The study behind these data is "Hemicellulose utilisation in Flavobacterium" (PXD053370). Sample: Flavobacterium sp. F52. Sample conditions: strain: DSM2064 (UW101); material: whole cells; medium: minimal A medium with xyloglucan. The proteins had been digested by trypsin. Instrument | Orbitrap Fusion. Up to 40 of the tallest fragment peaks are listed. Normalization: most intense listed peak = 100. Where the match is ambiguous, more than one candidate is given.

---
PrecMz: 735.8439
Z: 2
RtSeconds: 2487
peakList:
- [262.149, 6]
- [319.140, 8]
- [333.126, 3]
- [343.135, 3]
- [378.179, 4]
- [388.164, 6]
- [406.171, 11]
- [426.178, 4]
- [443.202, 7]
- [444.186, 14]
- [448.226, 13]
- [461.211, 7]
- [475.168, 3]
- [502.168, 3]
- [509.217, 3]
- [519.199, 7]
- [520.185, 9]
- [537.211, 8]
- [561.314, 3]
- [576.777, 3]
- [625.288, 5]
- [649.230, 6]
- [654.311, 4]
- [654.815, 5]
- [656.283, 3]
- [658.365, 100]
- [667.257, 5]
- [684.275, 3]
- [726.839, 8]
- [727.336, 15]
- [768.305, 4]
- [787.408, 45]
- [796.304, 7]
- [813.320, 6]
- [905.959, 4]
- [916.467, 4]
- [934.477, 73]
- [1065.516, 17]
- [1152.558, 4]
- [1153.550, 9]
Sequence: FGNSMFEPLWSR - 99%
Theoretical neutral mass: 1469.6762 Da; Bond coverage: 8 of 11; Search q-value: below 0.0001
Peak identities: y(2)+ 262.15, y(3)+ 448.23, y(4)+ 561.31, y(5)+ 658.37, y(6)+ 787.41, y(7)+ 934.48, y(8)+ 1065.52, y(9)+ 1152.56, y(9)++ 576.78, b(3)+ 319.14, b(4)+ 406.17, b(5)+ 537.21, b(6)+ 684.28, b(7)+ 813.32, y(7)-H2O+ 916.47, y(10)-NH3++ 625.29, b(4)-H2O+ 388.16, b(5)-H2O+ 519.20, b(5)-NH3+ 520.19, b(6)-NH3+ 667.26, a(5)+ 509.22, a(6)+ 656.28, p-H2O++ 726.84, p-NH3++ 727.34